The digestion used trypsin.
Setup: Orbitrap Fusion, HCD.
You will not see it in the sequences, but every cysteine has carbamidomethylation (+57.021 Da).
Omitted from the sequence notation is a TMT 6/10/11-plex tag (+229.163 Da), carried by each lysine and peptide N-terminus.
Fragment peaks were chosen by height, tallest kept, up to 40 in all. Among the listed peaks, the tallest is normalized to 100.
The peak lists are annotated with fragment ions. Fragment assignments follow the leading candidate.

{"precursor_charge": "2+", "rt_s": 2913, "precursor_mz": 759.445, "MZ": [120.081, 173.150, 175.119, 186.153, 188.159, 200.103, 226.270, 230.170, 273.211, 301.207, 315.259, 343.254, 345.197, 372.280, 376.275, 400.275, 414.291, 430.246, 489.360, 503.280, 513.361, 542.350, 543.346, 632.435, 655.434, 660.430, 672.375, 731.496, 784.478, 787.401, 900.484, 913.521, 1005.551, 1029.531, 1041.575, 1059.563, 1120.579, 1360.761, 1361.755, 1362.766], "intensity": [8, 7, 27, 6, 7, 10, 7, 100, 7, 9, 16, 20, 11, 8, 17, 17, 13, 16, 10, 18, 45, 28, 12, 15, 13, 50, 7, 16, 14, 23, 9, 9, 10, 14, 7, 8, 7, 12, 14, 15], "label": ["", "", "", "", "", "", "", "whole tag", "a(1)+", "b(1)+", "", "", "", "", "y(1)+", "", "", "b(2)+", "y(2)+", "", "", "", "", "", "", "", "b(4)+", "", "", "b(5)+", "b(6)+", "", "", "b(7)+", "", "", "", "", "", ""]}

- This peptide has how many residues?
  9 residues.

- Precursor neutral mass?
  The neutral mass is 1516.875 Da, from (m/z − 1.00728) × 2.

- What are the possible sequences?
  {"AEIEDLELK": "high"}

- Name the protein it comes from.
  Transcription factor E2F5 (E2F5, Q15329), residues 135 to 143.

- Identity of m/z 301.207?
  The signal at m/z 301.207 is annotated b(1)+: the first residue (A), charge 1+.